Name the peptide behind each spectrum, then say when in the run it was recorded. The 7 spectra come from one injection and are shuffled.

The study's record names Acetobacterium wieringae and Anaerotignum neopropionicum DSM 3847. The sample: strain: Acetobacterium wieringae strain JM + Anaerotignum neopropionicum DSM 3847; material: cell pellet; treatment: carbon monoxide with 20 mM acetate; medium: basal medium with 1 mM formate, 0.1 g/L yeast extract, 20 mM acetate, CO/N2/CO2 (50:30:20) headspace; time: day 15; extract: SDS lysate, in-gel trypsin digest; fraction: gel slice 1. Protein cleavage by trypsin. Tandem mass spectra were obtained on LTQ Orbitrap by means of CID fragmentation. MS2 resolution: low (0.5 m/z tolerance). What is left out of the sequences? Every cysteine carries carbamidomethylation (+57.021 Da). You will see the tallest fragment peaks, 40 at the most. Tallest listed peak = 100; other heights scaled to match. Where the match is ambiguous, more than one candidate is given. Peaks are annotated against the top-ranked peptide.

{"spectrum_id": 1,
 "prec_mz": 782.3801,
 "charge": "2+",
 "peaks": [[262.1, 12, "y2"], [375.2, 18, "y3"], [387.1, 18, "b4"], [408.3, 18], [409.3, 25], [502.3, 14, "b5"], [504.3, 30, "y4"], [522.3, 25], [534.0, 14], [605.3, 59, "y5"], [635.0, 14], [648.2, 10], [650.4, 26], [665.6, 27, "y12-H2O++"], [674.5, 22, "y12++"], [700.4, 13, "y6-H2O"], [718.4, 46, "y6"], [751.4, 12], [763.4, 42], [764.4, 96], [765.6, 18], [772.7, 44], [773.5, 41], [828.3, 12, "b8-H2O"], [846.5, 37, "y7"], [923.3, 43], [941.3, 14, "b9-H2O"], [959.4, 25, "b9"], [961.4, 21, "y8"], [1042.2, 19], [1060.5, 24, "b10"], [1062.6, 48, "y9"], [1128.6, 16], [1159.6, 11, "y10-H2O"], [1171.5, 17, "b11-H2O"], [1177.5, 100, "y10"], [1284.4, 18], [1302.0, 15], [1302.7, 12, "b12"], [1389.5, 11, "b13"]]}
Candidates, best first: {"DTGLDTDQLTELSR": "firm, 99%"}
tR = 31.5 min

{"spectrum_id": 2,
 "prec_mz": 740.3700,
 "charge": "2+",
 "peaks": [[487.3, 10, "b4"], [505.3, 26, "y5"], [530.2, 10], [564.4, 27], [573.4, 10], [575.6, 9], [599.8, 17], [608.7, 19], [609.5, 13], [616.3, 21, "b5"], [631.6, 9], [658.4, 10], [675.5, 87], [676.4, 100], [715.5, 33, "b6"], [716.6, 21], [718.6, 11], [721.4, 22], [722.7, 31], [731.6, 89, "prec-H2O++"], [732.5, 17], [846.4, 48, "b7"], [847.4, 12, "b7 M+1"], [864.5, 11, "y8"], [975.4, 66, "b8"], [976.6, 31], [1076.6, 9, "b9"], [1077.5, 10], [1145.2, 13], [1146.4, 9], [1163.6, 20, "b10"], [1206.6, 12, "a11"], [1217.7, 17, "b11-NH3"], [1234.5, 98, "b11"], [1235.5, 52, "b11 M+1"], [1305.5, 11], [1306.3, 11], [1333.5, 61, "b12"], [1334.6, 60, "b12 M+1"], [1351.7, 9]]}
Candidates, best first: {"RLGCEVMETSAVK": "firm, 99%"}
tR = 19.9 min

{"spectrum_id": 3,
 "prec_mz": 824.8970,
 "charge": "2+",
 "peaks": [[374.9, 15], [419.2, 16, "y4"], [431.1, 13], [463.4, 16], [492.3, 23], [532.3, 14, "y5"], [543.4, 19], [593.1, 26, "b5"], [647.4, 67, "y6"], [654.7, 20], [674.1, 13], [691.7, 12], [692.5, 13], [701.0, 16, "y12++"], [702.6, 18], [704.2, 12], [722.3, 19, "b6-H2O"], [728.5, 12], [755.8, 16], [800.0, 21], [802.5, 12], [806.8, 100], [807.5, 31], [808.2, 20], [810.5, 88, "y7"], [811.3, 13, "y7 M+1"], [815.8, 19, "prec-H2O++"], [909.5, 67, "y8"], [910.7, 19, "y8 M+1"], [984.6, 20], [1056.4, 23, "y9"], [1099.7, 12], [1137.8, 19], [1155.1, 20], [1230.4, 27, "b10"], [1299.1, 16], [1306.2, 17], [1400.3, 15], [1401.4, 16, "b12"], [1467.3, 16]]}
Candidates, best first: {"FTTDQFVYDINGTK": "firm, 99%"}
tR = 35.5 min

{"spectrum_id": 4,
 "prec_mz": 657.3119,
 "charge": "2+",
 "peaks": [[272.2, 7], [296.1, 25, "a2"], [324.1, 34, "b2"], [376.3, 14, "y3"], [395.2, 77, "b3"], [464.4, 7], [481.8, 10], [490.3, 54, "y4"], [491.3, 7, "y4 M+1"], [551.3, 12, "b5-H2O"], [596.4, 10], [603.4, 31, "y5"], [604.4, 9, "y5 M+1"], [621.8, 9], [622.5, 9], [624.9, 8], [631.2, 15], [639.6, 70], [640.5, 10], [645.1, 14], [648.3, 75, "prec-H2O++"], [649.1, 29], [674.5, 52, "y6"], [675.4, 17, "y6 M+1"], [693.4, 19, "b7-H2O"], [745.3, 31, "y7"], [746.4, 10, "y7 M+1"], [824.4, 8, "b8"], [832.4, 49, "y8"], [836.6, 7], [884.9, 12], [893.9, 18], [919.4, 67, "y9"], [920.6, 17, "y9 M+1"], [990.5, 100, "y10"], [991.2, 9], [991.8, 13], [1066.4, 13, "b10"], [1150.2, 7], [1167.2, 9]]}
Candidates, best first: {"CYASSAALNQTK": "firm, 99%"}
tR = 16.3 min

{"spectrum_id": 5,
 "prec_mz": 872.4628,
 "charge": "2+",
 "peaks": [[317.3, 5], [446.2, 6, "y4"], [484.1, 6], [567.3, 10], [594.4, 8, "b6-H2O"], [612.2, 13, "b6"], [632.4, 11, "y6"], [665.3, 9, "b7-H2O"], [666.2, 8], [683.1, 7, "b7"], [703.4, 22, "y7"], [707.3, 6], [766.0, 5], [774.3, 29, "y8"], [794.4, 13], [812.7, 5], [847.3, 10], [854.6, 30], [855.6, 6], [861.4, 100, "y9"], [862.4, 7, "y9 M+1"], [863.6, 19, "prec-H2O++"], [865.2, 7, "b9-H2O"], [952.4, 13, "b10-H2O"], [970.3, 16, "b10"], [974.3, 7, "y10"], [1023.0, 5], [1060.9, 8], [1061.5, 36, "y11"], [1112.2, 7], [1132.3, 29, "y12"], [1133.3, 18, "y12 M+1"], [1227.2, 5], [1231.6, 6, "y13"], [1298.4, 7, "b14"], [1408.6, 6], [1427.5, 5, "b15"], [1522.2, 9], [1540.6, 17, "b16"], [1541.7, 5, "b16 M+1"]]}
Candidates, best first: {"EAIAQVASISAADAEIGK": "firm, 99%"}
tR = 32.6 min

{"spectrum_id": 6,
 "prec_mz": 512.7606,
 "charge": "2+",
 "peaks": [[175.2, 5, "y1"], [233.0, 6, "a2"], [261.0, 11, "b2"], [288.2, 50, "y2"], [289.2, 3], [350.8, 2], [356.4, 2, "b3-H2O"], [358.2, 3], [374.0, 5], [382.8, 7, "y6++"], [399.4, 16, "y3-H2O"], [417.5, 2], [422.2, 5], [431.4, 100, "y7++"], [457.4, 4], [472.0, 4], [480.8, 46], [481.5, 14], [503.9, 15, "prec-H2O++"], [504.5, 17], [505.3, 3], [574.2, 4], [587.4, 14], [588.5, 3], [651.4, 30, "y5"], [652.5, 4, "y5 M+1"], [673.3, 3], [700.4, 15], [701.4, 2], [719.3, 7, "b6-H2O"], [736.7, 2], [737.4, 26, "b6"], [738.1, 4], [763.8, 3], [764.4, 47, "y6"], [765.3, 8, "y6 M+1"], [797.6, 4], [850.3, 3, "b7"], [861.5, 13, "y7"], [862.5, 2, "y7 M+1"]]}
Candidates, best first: {"YPLM[+15.9949]SEIR": "firm, 99%"}
tR = 22.9 min

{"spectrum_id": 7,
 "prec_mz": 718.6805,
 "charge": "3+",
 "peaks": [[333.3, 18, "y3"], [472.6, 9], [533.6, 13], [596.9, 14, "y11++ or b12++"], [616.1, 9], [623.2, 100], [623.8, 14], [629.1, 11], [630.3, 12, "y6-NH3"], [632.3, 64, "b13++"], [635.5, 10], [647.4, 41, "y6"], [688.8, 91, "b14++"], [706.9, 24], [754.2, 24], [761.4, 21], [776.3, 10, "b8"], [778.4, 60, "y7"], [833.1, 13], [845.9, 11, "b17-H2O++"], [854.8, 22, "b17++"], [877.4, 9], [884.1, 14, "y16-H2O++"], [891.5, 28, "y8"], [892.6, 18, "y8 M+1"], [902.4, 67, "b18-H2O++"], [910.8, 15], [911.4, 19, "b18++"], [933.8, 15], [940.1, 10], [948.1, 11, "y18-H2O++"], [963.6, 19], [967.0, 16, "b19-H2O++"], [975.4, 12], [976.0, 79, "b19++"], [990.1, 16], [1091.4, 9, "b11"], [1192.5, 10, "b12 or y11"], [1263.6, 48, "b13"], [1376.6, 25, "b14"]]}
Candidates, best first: {"LGAGAFVCGEETALMNSIEGK": "firm, 99%"}
tR = 49.8 min